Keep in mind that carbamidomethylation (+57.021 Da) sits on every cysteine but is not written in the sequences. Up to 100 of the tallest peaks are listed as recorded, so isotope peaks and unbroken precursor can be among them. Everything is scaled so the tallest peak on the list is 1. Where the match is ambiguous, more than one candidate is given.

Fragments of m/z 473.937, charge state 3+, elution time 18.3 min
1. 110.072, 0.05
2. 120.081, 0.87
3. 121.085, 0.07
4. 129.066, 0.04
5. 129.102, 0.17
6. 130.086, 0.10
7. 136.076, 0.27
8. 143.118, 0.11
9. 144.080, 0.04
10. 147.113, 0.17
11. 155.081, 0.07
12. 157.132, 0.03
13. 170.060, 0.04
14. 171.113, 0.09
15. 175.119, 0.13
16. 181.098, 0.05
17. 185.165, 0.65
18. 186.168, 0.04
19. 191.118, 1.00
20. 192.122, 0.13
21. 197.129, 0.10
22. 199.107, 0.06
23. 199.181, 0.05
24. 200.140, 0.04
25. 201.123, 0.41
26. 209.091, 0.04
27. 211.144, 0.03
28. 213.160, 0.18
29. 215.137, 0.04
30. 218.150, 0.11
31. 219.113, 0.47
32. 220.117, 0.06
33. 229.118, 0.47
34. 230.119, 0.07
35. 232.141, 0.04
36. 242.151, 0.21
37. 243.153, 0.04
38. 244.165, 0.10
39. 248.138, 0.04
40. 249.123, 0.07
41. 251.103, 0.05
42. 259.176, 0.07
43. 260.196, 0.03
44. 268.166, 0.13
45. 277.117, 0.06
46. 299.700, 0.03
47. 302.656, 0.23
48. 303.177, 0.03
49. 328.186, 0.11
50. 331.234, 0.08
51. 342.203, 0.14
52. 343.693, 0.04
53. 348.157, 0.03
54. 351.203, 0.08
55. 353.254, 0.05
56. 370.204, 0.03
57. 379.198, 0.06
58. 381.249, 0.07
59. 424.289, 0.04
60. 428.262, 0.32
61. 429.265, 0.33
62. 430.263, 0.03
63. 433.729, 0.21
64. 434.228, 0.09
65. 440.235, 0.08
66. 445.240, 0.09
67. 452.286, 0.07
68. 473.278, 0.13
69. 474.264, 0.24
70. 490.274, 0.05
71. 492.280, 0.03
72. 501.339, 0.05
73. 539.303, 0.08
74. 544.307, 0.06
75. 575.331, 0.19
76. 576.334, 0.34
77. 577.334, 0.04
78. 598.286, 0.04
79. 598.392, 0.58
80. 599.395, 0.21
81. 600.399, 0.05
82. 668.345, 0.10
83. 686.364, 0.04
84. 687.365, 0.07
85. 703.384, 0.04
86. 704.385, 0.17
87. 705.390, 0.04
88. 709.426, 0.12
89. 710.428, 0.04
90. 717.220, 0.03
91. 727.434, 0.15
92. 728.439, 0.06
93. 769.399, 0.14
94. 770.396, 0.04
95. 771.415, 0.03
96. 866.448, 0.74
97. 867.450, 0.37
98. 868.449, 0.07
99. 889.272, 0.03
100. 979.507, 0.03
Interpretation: VLDIIPTEVHQR
Match confidence: 0.99
Modified residues: none; Theoretical neutral mass: 1418.7882 Da; Share of listed intensity explained: 24%; Species: Brachypodium distachyon; Precursor neutral mass: 1418.789 Da; Stretches of unproven order: V1-L2
Peak annotations: H immonium at 110.07; y1 at 175.12; a2 at 185.17; a2 iso1 at 186.17; b2 at 213.16; y2 at 303.18; b3 at 328.19; int. LDI at 342.20; y7^2 at 433.73; y7^2 iso1 at 434.23; y3 at 440.24; y8^2 at 490.27; y4 at 539.30; y5 at 668.35; y6 at 769.40; y6 iso1 at 770.40; y7 at 866.45; y7 iso1 at 867.45; y7 iso2 at 868.45

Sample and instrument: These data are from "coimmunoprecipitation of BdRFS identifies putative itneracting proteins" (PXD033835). Organism: Brachypodium distachyon. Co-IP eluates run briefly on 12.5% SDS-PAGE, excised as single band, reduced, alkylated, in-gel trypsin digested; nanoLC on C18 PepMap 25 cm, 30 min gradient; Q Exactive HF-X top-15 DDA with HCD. Proteolysis was carried out with trypsin. Tandem mass spectra were obtained by HCD.